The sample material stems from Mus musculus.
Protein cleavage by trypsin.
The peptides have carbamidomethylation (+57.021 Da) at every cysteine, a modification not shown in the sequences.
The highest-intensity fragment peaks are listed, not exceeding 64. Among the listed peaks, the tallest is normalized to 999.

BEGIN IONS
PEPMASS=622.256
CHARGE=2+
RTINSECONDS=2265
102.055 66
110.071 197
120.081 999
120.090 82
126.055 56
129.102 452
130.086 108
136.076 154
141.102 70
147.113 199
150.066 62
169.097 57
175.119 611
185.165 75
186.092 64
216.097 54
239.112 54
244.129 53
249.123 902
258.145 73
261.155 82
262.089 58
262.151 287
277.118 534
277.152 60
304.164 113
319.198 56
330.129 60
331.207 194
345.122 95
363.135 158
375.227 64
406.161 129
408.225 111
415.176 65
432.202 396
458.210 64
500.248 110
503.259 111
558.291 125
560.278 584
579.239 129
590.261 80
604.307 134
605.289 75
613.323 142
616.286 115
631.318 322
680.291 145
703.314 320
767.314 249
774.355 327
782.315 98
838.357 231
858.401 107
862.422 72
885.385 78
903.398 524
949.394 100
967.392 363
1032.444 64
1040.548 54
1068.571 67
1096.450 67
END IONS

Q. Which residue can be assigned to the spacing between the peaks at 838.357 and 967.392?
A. The residue matching the gap of 129.035 is glutamate (E), residue mass 129.043.

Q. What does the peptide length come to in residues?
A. The peptide is 10 residues long.

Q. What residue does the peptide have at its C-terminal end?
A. R, arginine.

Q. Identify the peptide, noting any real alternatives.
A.
1. FEEASTM(ox)PCR - secure

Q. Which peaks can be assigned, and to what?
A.
* 175.119 = y1
* 432.202 = y3
* 579.239 = y4
* 680.291 = y5
* 767.314 = y6
* 838.357 = y7
* 967.392 = y8
* 1096.450 = y9
* 277.118 = b2
* 406.161 = b3
* 415.176 = y3-17
* 616.286 = y5-64
* 703.314 = y6-64
* 774.355 = y7-64
* 903.398 = y8-64
* 949.394 = y8-18
* 1032.444 = y9-64
* 249.123 = a2
* 590.261 = precursor-64(2+)
* 330.129 = EEA internal
* 102.055 = imm. E
* 120.081 = imm. F

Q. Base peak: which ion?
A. The ion at m/z 120.081 is imm. F, corresponding to the immonium ion of phenylalanine.

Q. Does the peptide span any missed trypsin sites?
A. Zero.

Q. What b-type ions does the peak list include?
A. b2 and b3.